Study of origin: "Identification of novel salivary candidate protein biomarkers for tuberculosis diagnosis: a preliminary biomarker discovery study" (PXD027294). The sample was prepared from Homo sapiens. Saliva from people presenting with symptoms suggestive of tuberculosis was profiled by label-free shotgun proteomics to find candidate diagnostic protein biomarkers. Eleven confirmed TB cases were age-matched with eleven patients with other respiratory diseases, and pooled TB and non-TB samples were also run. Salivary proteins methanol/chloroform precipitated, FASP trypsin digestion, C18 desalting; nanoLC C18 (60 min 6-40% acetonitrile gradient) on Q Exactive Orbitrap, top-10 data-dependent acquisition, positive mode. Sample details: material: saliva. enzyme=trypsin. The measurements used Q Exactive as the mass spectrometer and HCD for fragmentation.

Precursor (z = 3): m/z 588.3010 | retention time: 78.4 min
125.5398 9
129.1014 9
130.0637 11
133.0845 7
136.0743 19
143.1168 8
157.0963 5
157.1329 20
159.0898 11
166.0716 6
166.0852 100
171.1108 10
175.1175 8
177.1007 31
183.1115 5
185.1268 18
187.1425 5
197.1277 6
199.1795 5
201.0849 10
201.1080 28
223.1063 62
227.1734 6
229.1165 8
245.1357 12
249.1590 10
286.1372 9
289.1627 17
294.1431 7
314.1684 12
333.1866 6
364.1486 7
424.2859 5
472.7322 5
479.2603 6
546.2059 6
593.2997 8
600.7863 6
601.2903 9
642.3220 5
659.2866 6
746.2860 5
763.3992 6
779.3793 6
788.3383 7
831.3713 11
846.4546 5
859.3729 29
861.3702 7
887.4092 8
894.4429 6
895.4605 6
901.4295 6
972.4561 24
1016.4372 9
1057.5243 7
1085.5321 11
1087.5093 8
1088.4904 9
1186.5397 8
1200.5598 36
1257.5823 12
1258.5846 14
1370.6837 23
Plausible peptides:
- IAEYMNHLIDIGVAGF: 99%
Mods: none | Calculated monoisotopic mass: 1761.8760 Da | Error: +2.9 ppm | Explained intensity: 58% | Bond coverage: 10 of 15 | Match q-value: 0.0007 | Neutral mass: 1761.881 Da | Order not fixed by the main ion series: I1-A2, Y4-H7, I11-G12
Ion assignments: 129.1014 is int. GV-CO, 136.0743 is imm. Y, 143.1168 is int. IG-CO, 157.0963 is int. GV, 157.1329 is a2, 166.0852 is y1, 171.1108 is int. IG, 185.1268 is b2, 199.1795 is int. LI-CO, 201.0849 is int. AE, 223.1063 is y2, 227.1734 is int. LI, 229.1165 is int. ID, 286.1372 is int. DIG, 294.1431 is y3, 314.1684 is b3, 364.1486 is int. AEY, 479.2603 is int. HLID, 546.2059 is int. YMNH, 600.7863 is b10²⁺, 831.3713 is a7, 859.3729 is b7, 972.4561 is b8, 1085.5321 is b9, 1200.5598 is b10, 1370.6837 is b12